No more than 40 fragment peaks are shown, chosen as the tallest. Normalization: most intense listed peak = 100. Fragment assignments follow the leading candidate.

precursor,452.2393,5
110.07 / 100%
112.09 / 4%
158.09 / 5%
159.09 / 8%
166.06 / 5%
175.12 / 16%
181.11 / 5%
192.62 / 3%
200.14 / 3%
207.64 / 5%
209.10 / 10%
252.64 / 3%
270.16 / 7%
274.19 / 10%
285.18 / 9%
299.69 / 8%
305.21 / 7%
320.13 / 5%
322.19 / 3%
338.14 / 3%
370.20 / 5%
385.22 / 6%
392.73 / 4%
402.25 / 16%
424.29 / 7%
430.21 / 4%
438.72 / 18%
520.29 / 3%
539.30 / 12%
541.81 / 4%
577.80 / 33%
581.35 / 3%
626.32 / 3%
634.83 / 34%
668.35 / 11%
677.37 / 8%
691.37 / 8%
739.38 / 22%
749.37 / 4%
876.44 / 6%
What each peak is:
y1+ 175.12
y2+ 274.19
y3+ 402.25
y4+ 539.30
y4++ 270.16
y5+ 668.35
y6+ 739.38
y6++ 370.20
y7+ 876.44
y7++ 438.72
b2++ 299.69
b3++ 392.73
b6++ 520.29
b7++ 577.80
b8++ 634.83
b9++ 691.37
y1-NH3+ 158.09
y3-NH3+ 385.22
y7-NH3++ 430.21
b2-NH3+ 581.35
b8-NH3++ 626.32
internal-HA-CO 181.11
internal-HA 209.10
internal-HAE-H2O 320.13
internal-IHA 322.19
internal-HAE 338.14
H immonium 110.07
R-NH3 immonium 112.09
W immonium 159.09
cleaved tag 305.21
Leading candidate: [TMTpro]-HRWPTGDNIHAEHQVR (secure)
Chemical formula: C92[13C]7H150N32[15N]2O27
Backbone bonds with an ion: 12 of 15
Organism: Homo sapiens
Order not shown by the fragments: H1-R2, P4-G6

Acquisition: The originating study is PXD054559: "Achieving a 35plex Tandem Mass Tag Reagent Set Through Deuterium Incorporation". This one is from Homo sapiens. Sample details: material: cells. Proteolysis was carried out with trypsin. Ion dissociation was performed by HCD.